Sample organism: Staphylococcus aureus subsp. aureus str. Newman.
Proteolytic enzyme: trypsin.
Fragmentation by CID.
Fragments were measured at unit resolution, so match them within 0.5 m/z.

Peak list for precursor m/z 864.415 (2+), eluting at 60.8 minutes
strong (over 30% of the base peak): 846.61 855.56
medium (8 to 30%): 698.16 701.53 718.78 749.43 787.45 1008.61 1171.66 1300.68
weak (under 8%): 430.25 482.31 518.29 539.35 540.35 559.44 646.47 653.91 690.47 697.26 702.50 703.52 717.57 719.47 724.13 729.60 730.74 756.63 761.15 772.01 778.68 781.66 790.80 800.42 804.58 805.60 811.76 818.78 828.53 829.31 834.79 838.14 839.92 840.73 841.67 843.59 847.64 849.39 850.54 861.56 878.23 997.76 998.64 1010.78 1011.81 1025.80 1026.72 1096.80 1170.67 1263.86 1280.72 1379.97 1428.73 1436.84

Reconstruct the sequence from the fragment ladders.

The precursor's neutral mass is 1726.815 Da, given m/z 864.415 and charge 2+.

Start at 19.018 (water plus a proton) and follow the y series from the C-terminus:
y? 430.25: +411.23 = an unread stretch
y? 559.44: +129.19 = E
y? 646.47: +87.03 = S
y? 717.57: +71.10 = A
y? 804.58: +87.01 = S
y? 861.56: +56.98 = G
y? 1008.61: +147.05 = F
y? 1171.66: +163.05 = Y
y? 1300.68: +129.02 = E
y? 1436.84: +136.16 = an unread stretch
MH+ - last y ion: 290.98 = a mass that would fit C(+57.02) + M, or K/Q + Y

The steps fix [290.98 Da][136.16 Da]EYFGSASE[411.23 Da], where a mass stands for residues that they leave open.

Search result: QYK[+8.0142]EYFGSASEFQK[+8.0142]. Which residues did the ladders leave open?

The gap of 290.98 is QY, calculated 291.122.
The gap of 136.16 is K[+8.0142], calculated 136.109.
The gap of 411.23 is FQK[+8.0142], calculated 411.236.
Whole peptide: calculated 1726.817 Da, measured 1726.815.

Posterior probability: 0.99
Assignments: y3 = 430.25, b4-18 = 539.35, b4-17 = 540.35, y4 = 559.44, y5 = 646.47, y6 = 717.57, y12^2 = 718.78, y7-17 or b13^2 = 787.45, y7 = 804.58, y7 13C = 805.60, y8-18 = 843.59, b6-17 = 850.54, prec-18^2 = 855.56, y8 = 861.56, y9 = 1008.61, y10 = 1171.66, b11-18 = 1280.72, y11 = 1300.68, b12-17 = 1428.73, y12 = 1436.84